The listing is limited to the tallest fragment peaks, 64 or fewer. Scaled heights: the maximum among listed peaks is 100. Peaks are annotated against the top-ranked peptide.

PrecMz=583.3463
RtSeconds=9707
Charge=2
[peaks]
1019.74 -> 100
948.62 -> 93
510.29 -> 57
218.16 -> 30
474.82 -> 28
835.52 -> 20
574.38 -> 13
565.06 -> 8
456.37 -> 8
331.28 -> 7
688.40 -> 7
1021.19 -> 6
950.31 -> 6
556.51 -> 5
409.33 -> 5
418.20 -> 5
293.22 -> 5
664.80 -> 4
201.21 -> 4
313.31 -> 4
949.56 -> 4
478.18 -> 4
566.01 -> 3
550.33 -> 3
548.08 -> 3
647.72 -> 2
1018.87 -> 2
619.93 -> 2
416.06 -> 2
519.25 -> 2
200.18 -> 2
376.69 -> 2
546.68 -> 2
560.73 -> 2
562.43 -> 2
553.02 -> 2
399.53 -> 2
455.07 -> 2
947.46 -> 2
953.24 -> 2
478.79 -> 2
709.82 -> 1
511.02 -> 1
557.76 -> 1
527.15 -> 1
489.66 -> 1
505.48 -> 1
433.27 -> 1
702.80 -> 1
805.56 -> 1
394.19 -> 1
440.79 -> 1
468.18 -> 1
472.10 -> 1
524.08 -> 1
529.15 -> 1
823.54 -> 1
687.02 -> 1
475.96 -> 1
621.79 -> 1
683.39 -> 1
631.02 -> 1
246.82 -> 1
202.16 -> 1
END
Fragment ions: 200.18 y2-H2O | 201.21 y2-NH3 | 218.16 y2 | 313.31 y3-H2O | 331.28 y3 | 456.37 b2 | 478.18 y4 | 574.38 p-H2O++ | 688.40 b4 | 835.52 b5 | 948.62 b6 | 949.56 b6 isotope | 1019.74 b7
Likeliest peptide: (tmt)-LIMTFIAQ - 99%
Mods: a TMT 6/10/11-plex tag on the N-terminus | Elemental formula: C52[13C]4H93N10[15N]O13S | Monoisotopic mass: 1164.6780 Da | Precursor mass error: +0.1 ppm | Cleavages seen: 5 of 7 | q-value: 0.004 | Source protein: Actin binding protein (PAPYR_5280, A0ABQ8UHQ0) | Protein positions: 517-524 | Taxon: Paratrimastix pyriformis | Neutral mass: 1164.678 Da | Termini: one end was not made by the enzyme

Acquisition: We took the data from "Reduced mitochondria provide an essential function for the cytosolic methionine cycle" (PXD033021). The analysed material came from Paratrimastix pyriformis. Conditions of this sample: material: cells; tmt channels: differential centrifugation subcellular fractions (LOPIT). Protease for the digest: trypsin. Acquired on Orbitrap Fusion with CID. Fragment m/z values are accurate only to about 0.5.